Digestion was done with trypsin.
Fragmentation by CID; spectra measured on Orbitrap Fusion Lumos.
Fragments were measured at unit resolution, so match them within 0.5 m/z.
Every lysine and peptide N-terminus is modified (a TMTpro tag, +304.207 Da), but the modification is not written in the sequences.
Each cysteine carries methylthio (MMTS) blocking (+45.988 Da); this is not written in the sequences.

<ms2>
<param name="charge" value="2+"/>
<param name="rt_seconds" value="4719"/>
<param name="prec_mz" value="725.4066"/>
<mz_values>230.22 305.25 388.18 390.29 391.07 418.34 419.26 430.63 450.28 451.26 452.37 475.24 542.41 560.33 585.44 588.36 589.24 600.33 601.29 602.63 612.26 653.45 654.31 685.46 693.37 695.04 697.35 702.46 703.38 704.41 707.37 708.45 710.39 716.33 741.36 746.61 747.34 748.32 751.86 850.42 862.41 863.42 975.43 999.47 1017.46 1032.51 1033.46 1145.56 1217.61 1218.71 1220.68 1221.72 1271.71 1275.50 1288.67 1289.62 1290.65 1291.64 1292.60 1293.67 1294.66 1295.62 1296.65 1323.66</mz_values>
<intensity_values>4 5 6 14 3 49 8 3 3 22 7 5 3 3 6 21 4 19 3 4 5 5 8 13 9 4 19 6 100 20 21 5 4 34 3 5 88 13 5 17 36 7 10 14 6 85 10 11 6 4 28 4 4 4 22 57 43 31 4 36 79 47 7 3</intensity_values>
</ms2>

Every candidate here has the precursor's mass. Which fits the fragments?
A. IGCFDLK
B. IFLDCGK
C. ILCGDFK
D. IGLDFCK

The answer is D. Count the b and y ions that match: 6 for A, 4 for B, 4 for C and 12 for D.

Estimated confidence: 99%
Ions assigned: 451.26 -> y1, 600.33 -> y2, 747.34 -> y3, 862.41 -> y4, 975.43 -> y5, 1032.51 -> y6, 418.34 -> b1, 475.24 -> b2, 588.36 -> b3, 703.38 -> b4, 850.42 -> b5, 999.47 -> b6, 685.46 -> b4-H2O, 390.29 -> a1, 560.33 -> a3, 716.33 -> precursor-H2O^2, 419.26 -> b1+i, 452.37 -> y1+i, 589.24 -> b3+i, 601.29 -> y2+i, 704.41 -> b4+i, 748.32 -> y3+i, 863.42 -> y4+i, 1033.46 -> y6+i